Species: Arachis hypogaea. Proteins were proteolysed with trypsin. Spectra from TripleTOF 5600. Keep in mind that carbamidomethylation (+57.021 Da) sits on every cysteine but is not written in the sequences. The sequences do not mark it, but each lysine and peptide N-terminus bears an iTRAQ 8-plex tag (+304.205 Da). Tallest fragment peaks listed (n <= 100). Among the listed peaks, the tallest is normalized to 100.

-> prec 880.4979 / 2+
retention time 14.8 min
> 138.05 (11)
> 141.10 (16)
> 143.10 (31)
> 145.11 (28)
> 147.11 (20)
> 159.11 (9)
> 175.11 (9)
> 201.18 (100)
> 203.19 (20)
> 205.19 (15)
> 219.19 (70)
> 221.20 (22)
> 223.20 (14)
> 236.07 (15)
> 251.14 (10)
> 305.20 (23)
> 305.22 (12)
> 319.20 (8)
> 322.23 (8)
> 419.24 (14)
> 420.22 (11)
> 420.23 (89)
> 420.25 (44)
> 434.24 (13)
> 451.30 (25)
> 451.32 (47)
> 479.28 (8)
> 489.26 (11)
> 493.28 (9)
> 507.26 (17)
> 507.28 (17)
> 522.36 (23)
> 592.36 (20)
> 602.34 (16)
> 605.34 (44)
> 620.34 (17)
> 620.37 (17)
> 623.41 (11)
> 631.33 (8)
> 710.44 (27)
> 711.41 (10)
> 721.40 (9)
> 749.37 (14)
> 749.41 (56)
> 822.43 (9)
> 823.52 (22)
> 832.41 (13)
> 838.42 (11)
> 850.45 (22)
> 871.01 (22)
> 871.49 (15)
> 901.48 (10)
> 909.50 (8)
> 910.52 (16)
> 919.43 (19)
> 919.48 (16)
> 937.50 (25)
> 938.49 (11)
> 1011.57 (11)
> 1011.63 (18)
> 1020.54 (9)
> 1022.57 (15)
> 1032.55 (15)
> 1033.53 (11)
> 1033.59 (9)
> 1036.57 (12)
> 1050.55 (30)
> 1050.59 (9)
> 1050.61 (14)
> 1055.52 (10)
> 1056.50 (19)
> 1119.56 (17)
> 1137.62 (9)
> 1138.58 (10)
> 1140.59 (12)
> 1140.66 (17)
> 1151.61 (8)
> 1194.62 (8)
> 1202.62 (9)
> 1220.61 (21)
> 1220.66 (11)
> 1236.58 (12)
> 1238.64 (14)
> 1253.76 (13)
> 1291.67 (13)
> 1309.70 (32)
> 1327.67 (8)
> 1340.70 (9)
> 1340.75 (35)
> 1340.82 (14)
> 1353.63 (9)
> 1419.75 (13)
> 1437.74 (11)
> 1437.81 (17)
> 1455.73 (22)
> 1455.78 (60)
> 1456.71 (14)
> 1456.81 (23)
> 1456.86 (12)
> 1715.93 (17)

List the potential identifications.
#1 DSLETSISTAK - high

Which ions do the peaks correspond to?
420.23	b1
451.32	y1
479.28	a2
489.26	b2-H2O
507.28	b2
522.36	y2
592.36	a3
602.34	b3-H2O
623.41	y3
710.44	y4
749.41	b4
823.52	y5
850.45	b5
871.49	parent-H2O^2
919.48	b6-H2O
1022.57	a7
1032.55	b7-H2O
1050.55	b7
1137.62	b8
1140.66	y8
1220.61	b9-H2O
1238.64	b9
1291.67	b10-H2O
1309.70	b10
1340.75	y10

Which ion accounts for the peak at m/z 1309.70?
You are looking at b10 at m/z 1309.70, which corresponds to the first 10 residues (DSLETSISTA), charge 1+.

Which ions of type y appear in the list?
y1, y2, y3, y4, y5, y8 and y10.